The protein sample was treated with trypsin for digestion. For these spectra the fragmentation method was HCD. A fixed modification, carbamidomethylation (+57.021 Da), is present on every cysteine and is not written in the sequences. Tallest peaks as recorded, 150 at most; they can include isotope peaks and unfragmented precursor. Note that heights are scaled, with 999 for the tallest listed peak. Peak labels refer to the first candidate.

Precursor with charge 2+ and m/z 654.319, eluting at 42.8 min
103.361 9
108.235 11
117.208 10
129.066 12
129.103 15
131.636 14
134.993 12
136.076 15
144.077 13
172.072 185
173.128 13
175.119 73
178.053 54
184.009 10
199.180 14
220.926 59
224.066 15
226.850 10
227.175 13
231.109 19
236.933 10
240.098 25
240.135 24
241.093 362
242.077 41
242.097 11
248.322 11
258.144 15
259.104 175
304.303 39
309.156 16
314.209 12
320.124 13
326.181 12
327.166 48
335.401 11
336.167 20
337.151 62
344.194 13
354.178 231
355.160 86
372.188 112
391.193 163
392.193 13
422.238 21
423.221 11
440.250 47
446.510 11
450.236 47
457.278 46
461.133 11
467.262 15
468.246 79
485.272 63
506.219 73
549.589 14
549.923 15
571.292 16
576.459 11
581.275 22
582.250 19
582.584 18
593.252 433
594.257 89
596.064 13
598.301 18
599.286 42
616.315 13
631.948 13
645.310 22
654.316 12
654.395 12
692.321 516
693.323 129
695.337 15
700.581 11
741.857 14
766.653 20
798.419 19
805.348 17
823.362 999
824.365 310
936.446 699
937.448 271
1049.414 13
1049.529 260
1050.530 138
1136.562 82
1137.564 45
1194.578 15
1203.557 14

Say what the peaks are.
175.119 y1 +R, 391.193 y3 +SE, 506.219 y4 +D, 593.252 y5 +S, 692.321 y6 +V, 823.362 y7 +M, 936.446 y8 +L, 1049.529 y9 +L, 1136.562 y10 +S, 172.072 b2 +NG, 259.104 b3 +S, 372.188 b4 +L, 485.272 b5 +L, 616.315 b6 +M, 805.348 y7-H2O, 241.093 b3-H2O, 242.077 b3-NH3, 354.178 b4-H2O, 355.160 b4-NH3, 467.262 b5-H2O, 468.246 b5-NH3, 598.301 b6-H2O, 599.286 b6-NH3, 144.077 a2, 231.109 a3, 344.194 a4, 457.278 a5, 645.310 precursor-H2O++, 654.316 precursor++, 199.180 internal-LL-CO, 227.175 internal-LL, 240.135 internal-GSL-H2O, 258.144 internal-GSL, 314.209 internal-SLL, 242.097 b3-H2O M+1, 392.193 y3 M+1, 594.257 y5 M+1, 693.323 y6 M+1, 824.365 y7 M+1, 937.448 y8 M+1, 1050.530 y9 M+1, 1137.564 y10 M+1

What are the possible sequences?
NGSLLMVSDSER, probability 99%